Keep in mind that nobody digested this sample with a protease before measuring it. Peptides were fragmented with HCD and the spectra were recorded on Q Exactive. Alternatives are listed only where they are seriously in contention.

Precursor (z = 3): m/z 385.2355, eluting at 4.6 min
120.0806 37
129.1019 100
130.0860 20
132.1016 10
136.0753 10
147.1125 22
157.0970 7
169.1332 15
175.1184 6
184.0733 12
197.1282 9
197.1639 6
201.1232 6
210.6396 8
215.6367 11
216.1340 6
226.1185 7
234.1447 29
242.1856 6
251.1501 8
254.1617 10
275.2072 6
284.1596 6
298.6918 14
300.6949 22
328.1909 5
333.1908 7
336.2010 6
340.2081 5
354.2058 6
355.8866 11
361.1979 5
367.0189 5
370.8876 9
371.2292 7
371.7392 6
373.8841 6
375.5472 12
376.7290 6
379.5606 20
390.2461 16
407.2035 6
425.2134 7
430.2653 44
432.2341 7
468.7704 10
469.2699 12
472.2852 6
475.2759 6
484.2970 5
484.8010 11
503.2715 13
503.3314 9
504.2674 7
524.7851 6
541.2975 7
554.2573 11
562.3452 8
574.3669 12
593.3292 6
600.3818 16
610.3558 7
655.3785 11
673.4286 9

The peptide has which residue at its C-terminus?
Lysine, K.

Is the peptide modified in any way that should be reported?
No modification to report.

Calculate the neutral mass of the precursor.
1152.685 Da. Working: subtract the proton mass 1.00728 from the m/z, then multiply by 3.

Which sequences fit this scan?
KLKEPQPVSK [almost certain, 99%]

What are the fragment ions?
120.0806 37 ?
129.1019 100 y1-H2O
130.0860 20 y1-NH3
132.1016 10 ?
136.0753 10 ?
147.1125 22 y1
157.0970 7 ?
169.1332 15 ?
175.1184 6 ?
184.0733 12 ?
197.1282 9 ?
197.1639 6 ?
201.1232 6 ?
210.6396 8 ?
215.6367 11 y4^2
216.1340 6 y2-H2O
226.1185 7 ?
234.1447 29 y2
242.1856 6 b2
251.1501 8 ?
254.1617 10 ?
275.2072 6 ?
284.1596 6 int(PVS)
298.6918 14 b5^2
300.6949 22 ?
328.1909 5 y6^2
333.1908 7 ?
336.2010 6 ?
340.2081 5 ?
354.2058 6 b6-NH3^2
355.8866 11 ?
361.1979 5 ?
367.0189 5 ?
370.8876 9 ?
371.2292 7 int(LKE)
371.7392 6 ?
373.8841 6 ?
375.5472 12 ?
376.7290 6 ?
379.5606 20 p-NH3^3
390.2461 16 ?
407.2035 6 ?
425.2134 7 ?
430.2653 44 y4
432.2341 7 ?
468.7704 10 ?
469.2699 12 ?
472.2852 6 ?
475.2759 6 ?
484.2970 5 ?
484.8010 11 ?
503.2715 13 ?
503.3314 9 ?
504.2674 7 ?
524.7851 6 ?
541.2975 7 y5-NH3
554.2573 11 ?
562.3452 8 ?
574.3669 12 ?
593.3292 6 ?
600.3818 16 ?
610.3558 7 ?
655.3785 11 y6
673.4286 9 ?

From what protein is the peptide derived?
Zinc finger protein 532 (ZNF532, Q9HCE3), residues 1227 to 1236.

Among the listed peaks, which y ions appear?
y1, y2, y4 and y6.

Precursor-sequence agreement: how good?
Error -1.7 ppm vs. calculated m/z 385.2362.

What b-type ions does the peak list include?
b2 and b5.